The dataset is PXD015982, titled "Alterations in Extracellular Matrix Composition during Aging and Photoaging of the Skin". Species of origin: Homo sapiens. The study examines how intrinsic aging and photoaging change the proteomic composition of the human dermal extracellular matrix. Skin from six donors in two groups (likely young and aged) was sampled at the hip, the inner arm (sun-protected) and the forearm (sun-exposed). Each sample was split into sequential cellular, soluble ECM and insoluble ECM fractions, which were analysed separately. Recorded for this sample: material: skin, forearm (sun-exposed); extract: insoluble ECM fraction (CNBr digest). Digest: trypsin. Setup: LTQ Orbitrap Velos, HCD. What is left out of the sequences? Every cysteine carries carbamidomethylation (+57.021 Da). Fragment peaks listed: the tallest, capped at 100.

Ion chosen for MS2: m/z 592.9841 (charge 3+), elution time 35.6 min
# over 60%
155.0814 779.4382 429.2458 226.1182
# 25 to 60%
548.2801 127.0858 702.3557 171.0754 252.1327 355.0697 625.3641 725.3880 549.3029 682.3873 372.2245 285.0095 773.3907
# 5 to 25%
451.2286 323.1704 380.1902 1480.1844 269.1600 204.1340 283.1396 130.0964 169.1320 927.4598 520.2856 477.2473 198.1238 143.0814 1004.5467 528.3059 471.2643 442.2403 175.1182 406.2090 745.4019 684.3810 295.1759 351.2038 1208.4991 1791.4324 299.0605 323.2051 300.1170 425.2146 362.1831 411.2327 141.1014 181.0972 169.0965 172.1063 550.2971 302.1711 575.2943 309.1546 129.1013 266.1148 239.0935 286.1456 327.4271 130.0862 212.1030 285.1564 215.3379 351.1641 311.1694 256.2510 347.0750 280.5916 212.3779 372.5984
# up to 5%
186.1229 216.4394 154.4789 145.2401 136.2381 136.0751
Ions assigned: y2 +GK (204.1340), y4 +PA (372.2245), y5 +G (429.2458), y6 +V (528.3059), y7 +P (625.3641), y8 +G (682.3873), y9 +P (779.4382), y12 +PGA (1004.5467), b2 +PA (169.0965), b3 +G (226.1182), b4 +P (323.1704), b6 +PG (477.2473), b7 +A (548.2801), b9 +PG (702.3557), b10 +A (773.3907), b12 +PG (927.4598), y1-H2O (129.1013), y1-NH3 (130.0862), y2-H2O (186.1229), a2 (141.1014), a3 (198.1238), a4 (295.1759), a7 (520.2856), a10 (745.4019), internal-GP-CO (127.0858), internal-GP (155.0814), internal-GPP (252.1327), internal-GAPG (283.1396), internal-GPPG (309.1546), internal-GPVG (311.1694), internal-PGPV (351.2038), internal-PGAPG (380.1902), internal-PGAPGA (451.2286)
Possible identities:
* PAGPPGAPGAPGAPGPVGPAGK: confident, 99%
PTMs: none; Chemical formula: C80H125N23O23; Calculated mass: 1775.9319 Da; Precursor error: -0.8 ppm; Share of listed intensity explained: 64%; Protein match: Collagen alpha-1(I) chain (COL1A1, P02452); Organism: Homo sapiens; Cleavage: one end was not made by the enzyme; Order not shown by the fragments: P1-A2, P5-G6, P8-G9, P11-G12, P19-A20, G21-K22